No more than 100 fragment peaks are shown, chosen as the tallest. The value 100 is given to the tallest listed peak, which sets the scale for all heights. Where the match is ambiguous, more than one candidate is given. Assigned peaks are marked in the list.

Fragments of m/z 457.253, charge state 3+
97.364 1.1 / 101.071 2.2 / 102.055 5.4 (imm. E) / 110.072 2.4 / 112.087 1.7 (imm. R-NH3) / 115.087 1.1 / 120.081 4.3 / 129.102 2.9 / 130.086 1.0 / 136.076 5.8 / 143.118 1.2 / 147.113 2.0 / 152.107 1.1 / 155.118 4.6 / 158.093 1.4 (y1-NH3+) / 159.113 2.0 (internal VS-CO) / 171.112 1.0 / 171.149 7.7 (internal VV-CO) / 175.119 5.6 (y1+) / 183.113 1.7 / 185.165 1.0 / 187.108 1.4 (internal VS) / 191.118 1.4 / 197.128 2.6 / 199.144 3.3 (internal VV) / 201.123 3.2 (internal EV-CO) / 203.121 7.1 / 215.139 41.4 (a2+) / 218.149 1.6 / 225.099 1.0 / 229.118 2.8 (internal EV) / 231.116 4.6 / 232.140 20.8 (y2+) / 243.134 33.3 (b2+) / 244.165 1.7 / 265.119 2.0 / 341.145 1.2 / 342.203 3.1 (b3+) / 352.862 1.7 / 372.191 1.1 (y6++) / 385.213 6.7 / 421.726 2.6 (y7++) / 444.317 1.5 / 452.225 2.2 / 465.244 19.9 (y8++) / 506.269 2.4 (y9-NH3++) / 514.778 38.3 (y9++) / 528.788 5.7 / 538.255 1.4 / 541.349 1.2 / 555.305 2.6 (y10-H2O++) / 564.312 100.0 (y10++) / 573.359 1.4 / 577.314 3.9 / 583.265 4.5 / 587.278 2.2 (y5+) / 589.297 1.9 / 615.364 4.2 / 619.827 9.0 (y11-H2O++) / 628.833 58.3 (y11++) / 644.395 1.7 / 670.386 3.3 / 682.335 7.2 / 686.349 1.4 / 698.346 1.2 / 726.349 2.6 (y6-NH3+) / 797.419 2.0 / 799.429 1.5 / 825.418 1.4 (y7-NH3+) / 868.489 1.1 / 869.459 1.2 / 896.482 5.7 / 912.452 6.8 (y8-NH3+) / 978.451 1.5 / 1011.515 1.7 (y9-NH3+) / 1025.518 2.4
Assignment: LEVVSVREPEGR
Confidence in the match: 99%
Intensity explained: 76%
Protein: Electron transfer flavoprotein subunit beta (etfB, P38975)
Location: 219-230
Species: Paracoccus denitrificans
Stretches of unproven order: E8-E10

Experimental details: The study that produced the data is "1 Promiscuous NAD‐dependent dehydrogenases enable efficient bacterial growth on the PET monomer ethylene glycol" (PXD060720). Sample species: Paracoccus denitrificans SD1. Sample details: material: cells. Proteolysis was carried out with trypsin. MS2 spectra: HCD, acquired on Orbitrap Exploris 480.